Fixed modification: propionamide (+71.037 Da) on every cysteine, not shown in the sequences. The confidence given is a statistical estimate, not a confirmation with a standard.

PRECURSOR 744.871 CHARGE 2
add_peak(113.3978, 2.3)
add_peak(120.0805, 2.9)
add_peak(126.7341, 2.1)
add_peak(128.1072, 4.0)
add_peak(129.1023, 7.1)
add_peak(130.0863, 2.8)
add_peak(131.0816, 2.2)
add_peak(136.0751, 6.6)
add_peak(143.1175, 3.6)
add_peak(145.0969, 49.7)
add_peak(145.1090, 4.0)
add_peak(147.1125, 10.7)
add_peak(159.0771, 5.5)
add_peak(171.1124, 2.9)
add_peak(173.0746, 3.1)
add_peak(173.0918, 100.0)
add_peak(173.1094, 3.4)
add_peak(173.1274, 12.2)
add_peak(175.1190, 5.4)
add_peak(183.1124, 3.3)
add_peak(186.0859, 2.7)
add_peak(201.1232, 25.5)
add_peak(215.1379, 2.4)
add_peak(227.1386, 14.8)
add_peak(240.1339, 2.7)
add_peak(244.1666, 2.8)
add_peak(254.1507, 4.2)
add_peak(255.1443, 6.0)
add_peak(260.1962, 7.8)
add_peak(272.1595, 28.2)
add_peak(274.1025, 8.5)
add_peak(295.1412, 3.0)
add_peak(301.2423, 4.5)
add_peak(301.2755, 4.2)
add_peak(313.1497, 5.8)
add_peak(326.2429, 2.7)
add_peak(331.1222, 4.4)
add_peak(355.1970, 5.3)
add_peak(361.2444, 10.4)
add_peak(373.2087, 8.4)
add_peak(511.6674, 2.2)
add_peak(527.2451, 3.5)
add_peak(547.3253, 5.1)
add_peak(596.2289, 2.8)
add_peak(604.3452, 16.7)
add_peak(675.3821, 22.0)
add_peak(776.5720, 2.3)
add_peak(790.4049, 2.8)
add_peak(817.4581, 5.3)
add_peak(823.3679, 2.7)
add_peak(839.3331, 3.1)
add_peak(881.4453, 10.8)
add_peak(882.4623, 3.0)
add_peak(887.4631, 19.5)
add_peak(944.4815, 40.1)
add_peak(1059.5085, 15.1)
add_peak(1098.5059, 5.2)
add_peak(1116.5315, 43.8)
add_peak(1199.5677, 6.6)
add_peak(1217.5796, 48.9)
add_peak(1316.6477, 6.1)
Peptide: unidentified
Precursor neutral mass: 1487.727 Da

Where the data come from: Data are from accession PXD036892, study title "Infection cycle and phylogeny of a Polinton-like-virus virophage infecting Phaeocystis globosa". Conditions of this sample: method: Q Exactive HF. Digestion of the proteins employed trypsin. Spectra were acquired by HCD fragmentation.